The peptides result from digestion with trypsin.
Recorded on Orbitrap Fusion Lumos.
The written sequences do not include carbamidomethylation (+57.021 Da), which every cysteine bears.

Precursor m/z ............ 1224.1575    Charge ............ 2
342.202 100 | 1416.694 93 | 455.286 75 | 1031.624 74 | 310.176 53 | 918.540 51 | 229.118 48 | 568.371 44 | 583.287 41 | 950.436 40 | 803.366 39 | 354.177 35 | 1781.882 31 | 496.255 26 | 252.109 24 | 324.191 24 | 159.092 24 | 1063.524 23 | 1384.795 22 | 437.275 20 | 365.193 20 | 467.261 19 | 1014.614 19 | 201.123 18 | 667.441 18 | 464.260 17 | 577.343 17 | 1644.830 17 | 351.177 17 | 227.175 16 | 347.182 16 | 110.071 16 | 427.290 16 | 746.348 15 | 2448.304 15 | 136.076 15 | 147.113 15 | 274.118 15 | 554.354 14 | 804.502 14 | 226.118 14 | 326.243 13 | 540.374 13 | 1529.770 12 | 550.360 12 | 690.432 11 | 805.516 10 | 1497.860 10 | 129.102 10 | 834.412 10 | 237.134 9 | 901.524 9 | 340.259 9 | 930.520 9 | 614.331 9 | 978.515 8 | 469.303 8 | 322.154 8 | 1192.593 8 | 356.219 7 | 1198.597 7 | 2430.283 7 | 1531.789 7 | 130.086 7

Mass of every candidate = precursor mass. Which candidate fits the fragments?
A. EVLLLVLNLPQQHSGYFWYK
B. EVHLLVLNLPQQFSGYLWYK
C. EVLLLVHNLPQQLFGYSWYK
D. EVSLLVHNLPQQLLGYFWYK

C fits best. For the b and y ions, the match counts are 11 for A, 11 for B, 19 for C and 4 for D.

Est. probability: 0.99
Peak assignments: imm(H) at 110.071, y1-H2O at 129.102, y1-NH3 at 130.086, imm(Y) at 136.076, y1 at 147.113, imm(W) at 159.092, a2 at 201.123, int PQ at 226.118, int LL at 227.175, b2 at 229.118, int VH at 237.134, int HN at 252.109, int SW at 274.118, y2 at 310.176, b3-H2O at 324.191, int VLL at 326.243, int LLL at 340.259, b3 at 342.202, int VHN at 351.177, int PQQ at 354.177, int HNL at 365.193, a4 at 427.290, b4-H2O at 437.275, b4 at 455.286, int LVHN at 464.260, int LPQQ at 467.261, y3 at 496.255, a5 at 540.374, b5-H2O at 550.360, b5 at 568.371, y4 at 583.287, int PQQLF at 614.331, b6 at 667.441, y5 at 746.348, y6 at 803.366, b7 at 804.502, b8 at 918.540, y7 at 950.436, b9 at 1031.624, y8 at 1063.524, b12 at 1384.795, y11 at 1416.694, y12 at 1529.770